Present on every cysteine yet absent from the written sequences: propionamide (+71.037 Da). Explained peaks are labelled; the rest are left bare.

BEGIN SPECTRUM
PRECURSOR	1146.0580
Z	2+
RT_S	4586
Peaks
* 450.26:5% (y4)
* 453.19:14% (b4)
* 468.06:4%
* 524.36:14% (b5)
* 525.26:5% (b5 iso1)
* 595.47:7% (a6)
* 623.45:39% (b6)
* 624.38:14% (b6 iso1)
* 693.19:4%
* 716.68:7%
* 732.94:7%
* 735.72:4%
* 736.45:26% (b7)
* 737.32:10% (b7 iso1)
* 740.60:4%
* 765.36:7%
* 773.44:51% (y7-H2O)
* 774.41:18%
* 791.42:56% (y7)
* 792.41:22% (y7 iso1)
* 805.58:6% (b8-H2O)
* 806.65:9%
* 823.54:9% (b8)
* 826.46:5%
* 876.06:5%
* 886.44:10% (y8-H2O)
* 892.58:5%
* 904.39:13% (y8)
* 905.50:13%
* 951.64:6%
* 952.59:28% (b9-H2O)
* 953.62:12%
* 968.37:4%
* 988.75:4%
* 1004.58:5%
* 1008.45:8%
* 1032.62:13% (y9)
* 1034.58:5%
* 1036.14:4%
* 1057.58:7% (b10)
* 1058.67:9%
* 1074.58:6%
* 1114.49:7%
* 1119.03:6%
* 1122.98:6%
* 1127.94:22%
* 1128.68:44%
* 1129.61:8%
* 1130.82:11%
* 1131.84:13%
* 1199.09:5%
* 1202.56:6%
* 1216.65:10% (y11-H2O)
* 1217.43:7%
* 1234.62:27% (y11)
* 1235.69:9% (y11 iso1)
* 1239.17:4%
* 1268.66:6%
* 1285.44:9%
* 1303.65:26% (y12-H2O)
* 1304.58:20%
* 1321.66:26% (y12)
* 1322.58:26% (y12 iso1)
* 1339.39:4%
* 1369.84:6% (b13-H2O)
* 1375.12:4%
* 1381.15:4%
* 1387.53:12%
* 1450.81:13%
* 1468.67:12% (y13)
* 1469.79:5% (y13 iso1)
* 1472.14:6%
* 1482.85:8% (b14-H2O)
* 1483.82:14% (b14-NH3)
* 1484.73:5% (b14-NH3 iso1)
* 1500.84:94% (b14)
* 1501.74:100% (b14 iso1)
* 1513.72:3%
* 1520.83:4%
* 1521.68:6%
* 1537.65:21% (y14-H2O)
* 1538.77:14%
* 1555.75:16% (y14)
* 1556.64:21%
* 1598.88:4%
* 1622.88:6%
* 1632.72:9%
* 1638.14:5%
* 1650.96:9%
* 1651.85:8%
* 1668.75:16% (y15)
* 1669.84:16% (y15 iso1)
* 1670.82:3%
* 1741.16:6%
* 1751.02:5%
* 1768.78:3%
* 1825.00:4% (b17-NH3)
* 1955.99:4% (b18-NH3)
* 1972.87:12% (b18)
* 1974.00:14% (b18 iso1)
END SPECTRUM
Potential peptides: {"(-17.03)-QLLDAVLSFSSDQLPEDMATK": "99%"}
Mods: cyclisation to pyroglutamate on the N-terminus
Molecular formula: C100H159N23O36S
Theoretical neutral mass: 2290.1039 Da
Mass error: -1.1 ppm
Cleavages seen: 12 of 20
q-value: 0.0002

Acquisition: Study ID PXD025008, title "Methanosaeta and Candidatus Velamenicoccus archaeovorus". Sample conditions: run type: fraction series; organism: Methanosaeta and Candidatus Velamenicoccus archaeovorus (enrichment culture); material: cells; medium: methanogenic medium with limonene as carbon source; extract: 10 000 S pellet (10kS cells); fraction: gel slice 04. Digestion enzyme: trypsin. The mass spectrometer used was LTQ Orbitrap Velos, with CID as the fragmentation method. Fragment tolerance: 0.5 m/z.